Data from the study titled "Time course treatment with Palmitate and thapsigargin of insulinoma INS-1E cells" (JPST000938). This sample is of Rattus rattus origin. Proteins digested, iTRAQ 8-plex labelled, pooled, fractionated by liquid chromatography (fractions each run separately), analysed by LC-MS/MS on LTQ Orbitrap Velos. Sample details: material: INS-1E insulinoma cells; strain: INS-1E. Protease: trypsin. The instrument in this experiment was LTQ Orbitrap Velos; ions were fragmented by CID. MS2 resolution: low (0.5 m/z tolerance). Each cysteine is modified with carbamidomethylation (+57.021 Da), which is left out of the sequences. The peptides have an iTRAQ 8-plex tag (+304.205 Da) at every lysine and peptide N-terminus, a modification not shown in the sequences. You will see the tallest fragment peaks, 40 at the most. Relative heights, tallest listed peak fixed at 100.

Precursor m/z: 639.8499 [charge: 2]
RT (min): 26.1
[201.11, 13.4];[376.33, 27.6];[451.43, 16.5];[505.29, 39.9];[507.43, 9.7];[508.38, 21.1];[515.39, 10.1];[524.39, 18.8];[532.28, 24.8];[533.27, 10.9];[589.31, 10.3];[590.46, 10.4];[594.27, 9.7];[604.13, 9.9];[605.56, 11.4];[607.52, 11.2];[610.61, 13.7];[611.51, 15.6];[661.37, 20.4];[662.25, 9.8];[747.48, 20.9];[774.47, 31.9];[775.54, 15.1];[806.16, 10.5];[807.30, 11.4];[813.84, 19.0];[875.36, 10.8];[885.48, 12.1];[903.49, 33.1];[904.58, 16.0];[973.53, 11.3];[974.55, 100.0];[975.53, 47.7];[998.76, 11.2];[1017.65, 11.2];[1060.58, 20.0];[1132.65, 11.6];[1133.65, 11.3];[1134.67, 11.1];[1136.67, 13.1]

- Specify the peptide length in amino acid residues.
  Residues: 9.

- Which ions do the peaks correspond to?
  532.28 y5 | 661.37 y6 +E | 774.47 y7 +I | 903.49 y8 +E | 376.33 b1 +A | 505.29 b2 +E | 747.48 b4 +IE | 1017.65 b7 +QAA | 885.48 y8-18 | 590.46 a3 | 533.27 y5+i | 662.25 y6+i | 775.54 y7+i | 904.58 y8+i

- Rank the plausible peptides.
  AEIEQAASR
P(correct): 99%

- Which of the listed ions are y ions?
  y5, y6, y7 and y8.